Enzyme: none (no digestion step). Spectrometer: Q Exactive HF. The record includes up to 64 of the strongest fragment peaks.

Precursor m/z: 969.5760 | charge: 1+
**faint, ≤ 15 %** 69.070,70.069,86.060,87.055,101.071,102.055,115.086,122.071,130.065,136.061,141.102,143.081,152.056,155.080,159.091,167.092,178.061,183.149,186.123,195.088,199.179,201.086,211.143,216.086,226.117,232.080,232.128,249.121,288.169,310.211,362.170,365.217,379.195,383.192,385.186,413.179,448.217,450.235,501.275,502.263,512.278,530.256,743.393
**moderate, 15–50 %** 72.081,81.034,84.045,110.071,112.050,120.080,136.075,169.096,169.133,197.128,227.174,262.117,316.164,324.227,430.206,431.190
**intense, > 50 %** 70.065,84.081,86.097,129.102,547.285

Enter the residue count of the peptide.
9 residues.

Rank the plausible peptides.
ILPVPAFNV 0.99

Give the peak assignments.
70.065 [Imm-P], 72.081 [Imm-V], 86.097 [Imm-L/I], 87.055 [Imm-N], 120.080 [Imm-F], 199.179 [a2], 227.174 [b2], 232.128 [y2], 310.211 [LPV internal], 316.164 [PAF internal], 324.227 [b3], 365.217 [PVPA internal], 379.195 [y3], 430.206 [PAFN internal], 450.235 [y4], 530.256 [y5-NH3], 547.285 [y5]

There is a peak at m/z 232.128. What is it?
The ion y2 gives the peak at m/z 232.128; it corresponds to the last 2 residues (NV), charge 1+.

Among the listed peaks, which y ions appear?
y2, y3, y4 and y5.

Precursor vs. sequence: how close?
By calculation the m/z is 969.5768, which means an error of -0.8 ppm.

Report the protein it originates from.
Gamma-enolase (ENO2, P09104), residues 144 to 152; number of other genes with the same peptide: 2.